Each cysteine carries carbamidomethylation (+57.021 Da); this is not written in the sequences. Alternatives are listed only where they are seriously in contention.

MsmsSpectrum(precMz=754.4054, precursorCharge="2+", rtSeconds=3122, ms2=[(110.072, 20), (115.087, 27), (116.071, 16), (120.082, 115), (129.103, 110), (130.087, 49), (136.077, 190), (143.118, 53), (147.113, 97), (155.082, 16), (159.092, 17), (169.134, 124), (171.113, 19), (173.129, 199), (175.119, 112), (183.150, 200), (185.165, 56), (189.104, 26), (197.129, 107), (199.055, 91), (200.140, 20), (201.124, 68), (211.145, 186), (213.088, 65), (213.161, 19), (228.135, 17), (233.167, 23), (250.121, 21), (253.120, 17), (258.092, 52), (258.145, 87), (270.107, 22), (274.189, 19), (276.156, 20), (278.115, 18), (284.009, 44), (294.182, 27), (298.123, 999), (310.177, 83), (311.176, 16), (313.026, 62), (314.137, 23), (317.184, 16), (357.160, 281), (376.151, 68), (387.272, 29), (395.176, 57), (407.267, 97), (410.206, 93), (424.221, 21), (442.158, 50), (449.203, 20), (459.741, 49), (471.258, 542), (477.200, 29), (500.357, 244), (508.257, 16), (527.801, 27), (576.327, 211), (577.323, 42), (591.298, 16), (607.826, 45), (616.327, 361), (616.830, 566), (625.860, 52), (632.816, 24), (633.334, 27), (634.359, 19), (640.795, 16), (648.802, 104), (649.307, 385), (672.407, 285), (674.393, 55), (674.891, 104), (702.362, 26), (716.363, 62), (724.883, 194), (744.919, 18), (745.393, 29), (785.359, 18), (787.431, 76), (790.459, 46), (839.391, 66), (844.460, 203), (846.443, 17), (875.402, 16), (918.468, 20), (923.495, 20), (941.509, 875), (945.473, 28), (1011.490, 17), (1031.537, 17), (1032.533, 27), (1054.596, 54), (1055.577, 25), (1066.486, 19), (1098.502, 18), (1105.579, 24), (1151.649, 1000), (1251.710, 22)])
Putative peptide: CPVPLPGDGDLLVR
Match probability: 99%
Molecular formula: C66H110N18O20S
Error: +6.5 ppm
Explained intensity: 49%
Cleavages seen: 12 of 13
Organism: Homo sapiens
Annotation: 1151.649 y11, 941.509 y9, 471.258 y9 2+, 672.407 y6, 357.160 b3, 500.357 y4, 576.327 y11 2+, 844.460 y8, 183.150 internal PL-CO, 211.145 internal PL, 169.134 internal PV-CO, 175.119 y1, 197.129 internal PV, 407.267 internal PVPL, 787.431 y7, 185.165 internal LV-CO, 674.393 y13 2+, 1054.596 y10, 258.092 b2, 625.860 y12 2+, 442.158 internal PGDGD, 745.393 precursor-H2O 2+, 387.272 y3, 294.182 internal PVP, 527.801 y10 2+, 270.107 internal PGD, 923.495 y9-H2O, 213.161 internal LV, 274.189 y2, 875.402 b9-H2O, 155.082 internal PG

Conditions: The sample was obtained from Homo sapiens. Method used for fragmentation: HCD.